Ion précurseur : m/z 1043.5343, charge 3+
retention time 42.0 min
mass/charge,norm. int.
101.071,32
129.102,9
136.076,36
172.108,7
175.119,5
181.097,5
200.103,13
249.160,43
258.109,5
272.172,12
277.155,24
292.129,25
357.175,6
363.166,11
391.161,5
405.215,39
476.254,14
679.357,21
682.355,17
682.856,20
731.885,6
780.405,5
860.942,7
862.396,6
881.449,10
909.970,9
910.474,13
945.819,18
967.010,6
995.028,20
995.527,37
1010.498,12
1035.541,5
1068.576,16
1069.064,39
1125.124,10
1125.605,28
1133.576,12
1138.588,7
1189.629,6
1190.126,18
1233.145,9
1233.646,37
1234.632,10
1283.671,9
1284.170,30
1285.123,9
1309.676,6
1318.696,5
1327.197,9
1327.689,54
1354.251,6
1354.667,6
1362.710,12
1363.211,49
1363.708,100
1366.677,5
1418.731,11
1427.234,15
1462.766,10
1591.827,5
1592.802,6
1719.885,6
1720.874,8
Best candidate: IYQASTSELFGLVQEVPQKETTPFYPR
Conf.: 0.99
Could also be: none
Modified residues: none | Chemical formula: C144H218N34O44 | Monoisotopic mass: 3127.5866 Da | Explained intensity: 62% | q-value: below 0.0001 | Protein: GDP-mannose 4,6-dehydratase (gmd, B2URI9) | Organism: Akkermansia muciniphila | Order taken from the database: I1-Y2, G11-L12, P17-Q18, P23-Y25
Peak identities:
ion	m/z
immonium Q	101.071
immonium Y	136.076
internal QA-CO	172.108
y(1)	175.119
internal QA	200.103
a(2)	249.160
internal QE	258.109
y(2)	272.172
b(2)	277.155
internal YQ	292.129
internal VQE	357.175
internal YQA	363.166
b(3)	405.215
b(4)	476.254
y(5)	679.357
y(11) 2+	682.355
y(11) 2+ isotope	682.856
y(12) 2+	731.885
y(6)	780.405
b(8)-H2O	862.396
y(7)	881.449
y(15) 2+	909.970
y(15) 2+ isotope	910.474
y(17) 2+	995.028
y(17) 2+ isotope	995.527
y(8)	1010.498
y(18) 2+	1068.576
y(19) 2+	1125.124
y(9)	1138.588
y(20) 2+	1189.629
y(21) 2+	1233.145
y(22) 2+	1283.671
y(23) 2+	1327.197
y(24) 2+	1362.710
y(11)	1363.708
y(12)	1462.766
y(13)	1591.827
y(14)	1719.885
y(14) isotope	1720.874

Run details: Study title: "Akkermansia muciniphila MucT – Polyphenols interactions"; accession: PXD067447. The origin of the sample is Akkermansia muciniphila ATCC BAA-835. Digestion protease: trypsin. MS/MS on Orbitrap Exploris 480, fragmentation by HCD.